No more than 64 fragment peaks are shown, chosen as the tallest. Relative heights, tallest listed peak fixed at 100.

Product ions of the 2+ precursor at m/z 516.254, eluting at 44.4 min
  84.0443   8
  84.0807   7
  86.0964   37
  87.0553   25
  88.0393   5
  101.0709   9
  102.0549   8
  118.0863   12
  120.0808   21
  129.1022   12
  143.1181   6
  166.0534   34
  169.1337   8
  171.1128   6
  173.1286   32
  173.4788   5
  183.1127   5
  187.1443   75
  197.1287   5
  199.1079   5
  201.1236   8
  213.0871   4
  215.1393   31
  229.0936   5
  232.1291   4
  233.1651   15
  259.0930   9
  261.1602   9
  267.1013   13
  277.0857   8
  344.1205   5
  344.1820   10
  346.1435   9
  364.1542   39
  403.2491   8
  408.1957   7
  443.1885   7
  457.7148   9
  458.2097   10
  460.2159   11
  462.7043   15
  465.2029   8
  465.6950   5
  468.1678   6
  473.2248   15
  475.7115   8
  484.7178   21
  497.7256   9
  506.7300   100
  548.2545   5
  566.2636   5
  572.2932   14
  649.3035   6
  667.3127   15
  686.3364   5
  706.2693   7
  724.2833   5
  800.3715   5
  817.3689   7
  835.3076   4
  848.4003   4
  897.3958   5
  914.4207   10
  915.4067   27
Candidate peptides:
1. TLEEVNNNV (0.99)
Mods: none
Elemental formula: C42H70N12O18
Calculated mass: 1030.4931 Da
Share of listed intensity explained: 34%
Bond coverage: 7 of 8
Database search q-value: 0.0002
Order not fixed by the main ion series: T1-L2
Marked peaks: 118.0863 y1+, 232.1291 y2+, 460.2159 y4+, 817.3689 y7+, 215.1393 b2+, 344.1820 b3+, 473.2248 b4+, 572.2932 b5+, 686.3364 b6+, 800.3715 b7+, 914.4207 b8+, 443.1885 y4-NH3+, 197.1287 b2-H2O+, 897.3958 b8-NH3+, 187.1443 a2+, 84.0443 imm E-H2O, 86.0964 imm L/I, 87.0553 imm N, 102.0549 imm E

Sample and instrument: Organism(s): Homo sapiens. The sample: run type: fraction series; strain: SK-N-MC expressing HLA-A*02:01; material: cells; health: Ewing sarcoma; treatment: interferon gamma; dose: 100 IU/mL; time: 24 h; extract: HLA class I peptides (bb7.2 immunoprecipitation); fraction: 1. Digestion: none; peptides measured without protease treatment. Measured on Orbitrap Fusion (HCD).